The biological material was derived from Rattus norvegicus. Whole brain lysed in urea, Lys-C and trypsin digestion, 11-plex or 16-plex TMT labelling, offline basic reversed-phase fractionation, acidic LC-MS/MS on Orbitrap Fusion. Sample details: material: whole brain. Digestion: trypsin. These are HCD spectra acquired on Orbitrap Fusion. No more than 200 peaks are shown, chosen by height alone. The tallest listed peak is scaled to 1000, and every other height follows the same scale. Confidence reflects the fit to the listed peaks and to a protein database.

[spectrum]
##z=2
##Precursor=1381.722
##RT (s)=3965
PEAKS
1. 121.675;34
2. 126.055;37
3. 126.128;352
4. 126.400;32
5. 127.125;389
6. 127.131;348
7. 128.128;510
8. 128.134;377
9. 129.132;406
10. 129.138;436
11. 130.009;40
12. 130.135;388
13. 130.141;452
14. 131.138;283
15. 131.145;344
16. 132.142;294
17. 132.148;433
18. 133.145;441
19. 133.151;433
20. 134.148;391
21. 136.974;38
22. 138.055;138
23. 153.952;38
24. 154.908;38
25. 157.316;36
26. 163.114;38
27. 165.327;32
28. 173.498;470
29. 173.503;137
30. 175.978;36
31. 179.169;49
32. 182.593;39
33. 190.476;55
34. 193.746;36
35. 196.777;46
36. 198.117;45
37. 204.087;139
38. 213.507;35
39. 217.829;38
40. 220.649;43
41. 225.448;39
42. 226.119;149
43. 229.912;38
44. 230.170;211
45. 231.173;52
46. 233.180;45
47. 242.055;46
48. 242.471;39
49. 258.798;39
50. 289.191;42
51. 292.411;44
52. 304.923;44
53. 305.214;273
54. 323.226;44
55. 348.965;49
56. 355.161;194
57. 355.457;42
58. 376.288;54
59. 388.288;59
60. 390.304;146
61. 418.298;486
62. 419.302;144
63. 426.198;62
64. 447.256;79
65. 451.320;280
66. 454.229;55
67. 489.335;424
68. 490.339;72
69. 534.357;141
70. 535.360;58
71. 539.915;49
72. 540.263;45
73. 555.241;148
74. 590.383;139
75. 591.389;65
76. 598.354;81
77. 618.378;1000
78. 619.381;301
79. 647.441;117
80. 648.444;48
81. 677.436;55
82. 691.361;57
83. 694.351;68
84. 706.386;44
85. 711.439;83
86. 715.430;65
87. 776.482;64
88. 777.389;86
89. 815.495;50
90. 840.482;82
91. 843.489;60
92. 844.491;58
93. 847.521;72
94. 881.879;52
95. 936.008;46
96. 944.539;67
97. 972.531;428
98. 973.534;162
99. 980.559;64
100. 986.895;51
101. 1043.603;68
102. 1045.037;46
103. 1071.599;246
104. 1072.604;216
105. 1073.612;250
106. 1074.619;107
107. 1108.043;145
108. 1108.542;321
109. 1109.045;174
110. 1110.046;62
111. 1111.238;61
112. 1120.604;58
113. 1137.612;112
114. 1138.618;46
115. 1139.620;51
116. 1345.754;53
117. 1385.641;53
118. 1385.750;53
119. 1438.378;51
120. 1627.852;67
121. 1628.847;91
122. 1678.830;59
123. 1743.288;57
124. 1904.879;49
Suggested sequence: [TMTpro]-LAEPQEVPQEAEPAEELM[Oxidation]K[TMTpro]
Match probability: 99%
Alternative assignments: -
PTMs: a TMTpro tag on the N-terminus, oxidation on M18 and a TMTpro tag on K19
Formula: C108[13C]14H198N24[15N]4O41S
Calculated mass: 2761.4341 Da
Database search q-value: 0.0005
Protein's organism: Rattus norvegicus
Measured neutral mass: 2761.429 Da
Peak identities: b3 = 618.378 | reporter = 128.128 | b1 = 418.298 | reporter = 130.141 | reporter = 133.145 | reporter = 129.138 | reporter = 133.151 | reporter = 132.148 | b6 = 972.531 | b2 = 489.335 | reporter = 129.132 | reporter = 134.148 | reporter = 127.125 | reporter = 130.135 | reporter = 128.134 | reporter = 126.128 | reporter = 127.131 | reporter = 131.145 | b3 iso1 = 619.381 | reporter = 132.142 | reporter = 131.138 | y1 = 451.320 | intact tag = 305.214 | y7-64 = 1073.612 | b7 = 1071.599 | b7 iso1 = 1072.604 | internal-EPQ = 355.161 | b6 iso1 = 973.534 | internal-PQEAE = 555.241 | a1 = 390.304 | b1 iso1 = 419.302 | y2-64 = 534.357 | a3 = 590.383 | y3-64 = 647.441 | y7 = 1137.612 | y7-64 iso1 = 1074.619 | y12-64 iso1 = 1628.847 | y3 = 711.439 | y4 = 840.482 | y2 = 598.354 | b2 iso1 = 490.339 | a7 = 1043.603 | y12-64 = 1627.852 | a6 = 944.539 | a3 iso1 = 591.389 | b4 = 715.430 | y4-64 = 776.482 | internal-AEPQ = 426.198 | b5 = 843.489 | y2-64 iso1 = 535.360 | b5 iso1 = 844.491 | internal-PQEV = 454.229 | y7 iso2 = 1139.620 | a5 = 815.495 | y3-64 iso1 = 648.444 | y7 iso1 = 1138.618 | internal-PAEEL = 540.263